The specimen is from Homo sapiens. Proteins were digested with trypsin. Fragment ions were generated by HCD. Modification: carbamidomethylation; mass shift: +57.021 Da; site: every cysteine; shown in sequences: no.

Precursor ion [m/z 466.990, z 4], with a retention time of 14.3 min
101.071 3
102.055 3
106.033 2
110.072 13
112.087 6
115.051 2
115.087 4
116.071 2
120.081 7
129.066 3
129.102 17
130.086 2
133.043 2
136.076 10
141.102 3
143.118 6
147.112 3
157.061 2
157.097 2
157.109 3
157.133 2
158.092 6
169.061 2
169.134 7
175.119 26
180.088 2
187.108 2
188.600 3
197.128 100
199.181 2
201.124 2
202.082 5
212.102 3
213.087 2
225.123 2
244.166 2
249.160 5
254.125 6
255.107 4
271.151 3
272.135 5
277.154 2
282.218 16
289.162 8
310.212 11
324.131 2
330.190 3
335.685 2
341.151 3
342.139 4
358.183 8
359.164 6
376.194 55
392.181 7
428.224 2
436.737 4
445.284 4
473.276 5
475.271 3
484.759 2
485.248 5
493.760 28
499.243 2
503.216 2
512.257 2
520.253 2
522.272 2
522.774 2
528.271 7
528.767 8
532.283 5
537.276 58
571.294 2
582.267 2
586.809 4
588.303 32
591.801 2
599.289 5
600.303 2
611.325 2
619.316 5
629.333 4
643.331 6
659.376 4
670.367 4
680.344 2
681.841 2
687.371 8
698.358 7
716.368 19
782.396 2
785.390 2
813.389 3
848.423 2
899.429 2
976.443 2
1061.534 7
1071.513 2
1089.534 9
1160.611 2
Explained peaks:
102.06  imm E
112.09  imm R-NH3
129.10  a1
136.08  imm Y
157.10  b1
157.11  y1-H2O
158.09  y1-NH3
175.12  y1
180.09  y3-NH3++
187.11  internal VS
188.60  y3++
202.08  internal SN
249.16  internal IY-CO
271.15  y2-H2O
272.14  y2-NH3
277.15  internal IY
289.16  y2
358.18  y3-H2O
359.16  y3-NH3
376.19  y3
392.18  internal YEV
428.22  y8-NH3++
436.74  y8++
484.76  y9-H2O++
485.25  y9-NH3++
493.76  y9++
528.27  y10-H2O++
528.77  y10-NH3++
532.28  y5
537.28  y10++
586.81  y11++
619.32  y6
698.36  y7-H2O
716.37  y7
976.44  b8-NH3
Top hit: (carb)-LMIYEVSNRPSGVSNR, almost certain, 99%
Molecular formula: C78H129N25O26S
Monoisotopic mass: 1863.9261 Da
Intensity explained: 49%
From protein: Immunoglobulin lambda variable 2-14 (IGLV2-14, P01704)
Stretches of unproven order: M2-E5, G12-V13